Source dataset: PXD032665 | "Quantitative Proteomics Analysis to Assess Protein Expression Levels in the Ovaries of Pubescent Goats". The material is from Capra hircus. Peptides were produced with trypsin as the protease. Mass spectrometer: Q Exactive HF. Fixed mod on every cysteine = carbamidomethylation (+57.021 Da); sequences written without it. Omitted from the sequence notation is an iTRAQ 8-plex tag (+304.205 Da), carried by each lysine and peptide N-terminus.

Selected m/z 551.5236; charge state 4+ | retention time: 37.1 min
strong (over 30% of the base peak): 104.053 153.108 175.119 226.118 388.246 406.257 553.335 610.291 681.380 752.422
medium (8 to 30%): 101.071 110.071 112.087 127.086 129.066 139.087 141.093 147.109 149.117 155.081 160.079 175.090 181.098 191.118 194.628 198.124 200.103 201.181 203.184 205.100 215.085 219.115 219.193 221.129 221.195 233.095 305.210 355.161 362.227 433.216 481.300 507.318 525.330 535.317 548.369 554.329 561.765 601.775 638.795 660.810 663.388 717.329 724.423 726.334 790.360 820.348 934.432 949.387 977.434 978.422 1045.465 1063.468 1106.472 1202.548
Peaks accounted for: 175.119 = y1, 433.216 = y6++, 561.765 = y8++, 610.291 = y9++, 660.810 = y10++, 726.334 = y11++, 790.360 = y13++, 406.257 = b1, 553.335 = b2, 681.380 = b4, 752.422 = b5, 977.434 = y7-NH3, 1202.548 = y9-NH3, 601.775 = y9-NH3++, 717.329 = y11-H2O++, 535.317 = b2-H2O, 663.388 = b4-H2O, 525.330 = a2, 129.066 = internal AG, 191.118 = internal FA-CO, 198.124 = internal PQ-CO, 200.103 = internal AGA, 205.100 = internal MT-CO, 215.085 = internal MT-H2O, 219.115 = internal FA, 226.118 = internal PQ, 233.095 = internal MT, 355.161 = internal PQE, 101.071 = imm. Q, 104.053 = imm. M, 112.087 = imm. R-NH3
Peptide call: TFAGAMTPQEEEEFRR
Match confidence: 99%
Theoretical neutral mass: 2202.0682 Da | Intensity explained: 60% | Cleavages seen: 10 of 15 | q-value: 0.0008 | Observed mass: 2202.065 Da | Order taken from the database: Q9-E10, E11-R15